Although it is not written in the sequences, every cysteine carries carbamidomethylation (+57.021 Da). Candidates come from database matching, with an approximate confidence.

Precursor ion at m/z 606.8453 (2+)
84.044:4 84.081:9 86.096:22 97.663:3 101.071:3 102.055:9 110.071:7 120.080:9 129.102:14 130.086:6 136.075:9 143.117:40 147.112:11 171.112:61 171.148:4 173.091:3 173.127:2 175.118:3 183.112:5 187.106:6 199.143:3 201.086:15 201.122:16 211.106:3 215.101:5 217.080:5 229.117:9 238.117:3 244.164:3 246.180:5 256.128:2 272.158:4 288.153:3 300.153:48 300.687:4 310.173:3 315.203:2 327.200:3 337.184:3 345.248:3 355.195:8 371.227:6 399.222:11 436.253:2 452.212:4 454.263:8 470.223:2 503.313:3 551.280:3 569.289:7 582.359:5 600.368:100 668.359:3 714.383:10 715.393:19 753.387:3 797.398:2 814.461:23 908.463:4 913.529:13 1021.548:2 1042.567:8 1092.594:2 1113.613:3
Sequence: VAEVVDPGTVVK
How sure: very high
Modifications: none; Molecular formula: C54H93N13O18; Calculated mass: 1211.6762 Da; Error: -0.1 ppm; Explained intensity: 80%; Bond coverage: 10 of 11; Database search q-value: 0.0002; Observed mass: 1211.676 Da; Order not fixed by the main ion series: G8-T9
Marked peaks:
84.044 4 imm. E-H2O
84.081 9 imm. K-NH3
86.096 22 unassigned
97.663 3 unassigned
101.071 3 unassigned
102.055 9 imm. E
110.071 7 unassigned
120.080 9 unassigned
129.102 14 y1-H2O
130.086 6 y1-NH3
136.075 9 unassigned
143.117 40 a2
147.112 11 y1
171.112 61 b2
171.148 4 int. VV-CO
173.091 3 int. AE-CO
173.127 2 int. TV-CO
175.118 3 unassigned
183.112 5 int. TV-H2O
187.106 6 int. VD-CO
199.143 3 int. VV
201.086 15 int. AE
201.122 16 int. TV
211.106 3 int. EV-H2O
215.101 5 int. VD
217.080 5 unassigned
229.117 9 int. EV
238.117 3 int. PGT-H2O
244.164 3 unassigned
246.180 5 y2
256.128 2 int. PGT
272.158 4 a3
288.153 3 unassigned
300.153 48 b3
300.687 4 y6++
310.173 3 unassigned
315.203 2 unassigned
327.200 3 unassigned
337.184 3 unassigned
345.248 3 y3
355.195 8 int. PGTV
371.227 6 a4
399.222 11 b4
436.253 2 unassigned
452.212 4 unassigned
454.263 8 int. PGTVV
470.223 2 unassigned
503.313 3 y5
551.280 3 unassigned
569.289 7 unassigned
582.359 5 y6-H2O
600.368 100 y6
668.359 3 unassigned
714.383 10 unassigned
715.393 19 y7
753.387 3 unassigned
797.398 2 unassigned
814.461 23 y8
908.463 4 unassigned
913.529 13 y9
1021.548 2 unassigned
1042.567 8 y10
1092.594 2 unassigned
1113.613 3 y11

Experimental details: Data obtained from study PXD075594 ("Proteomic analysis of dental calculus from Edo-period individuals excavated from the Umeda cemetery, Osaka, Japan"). Sample conditions: organism: Homo sapiens; material: dental calculus (archaeological). Digested with trypsin. Acquisition details: instrument Q Exactive Plus, fragmentation HCD.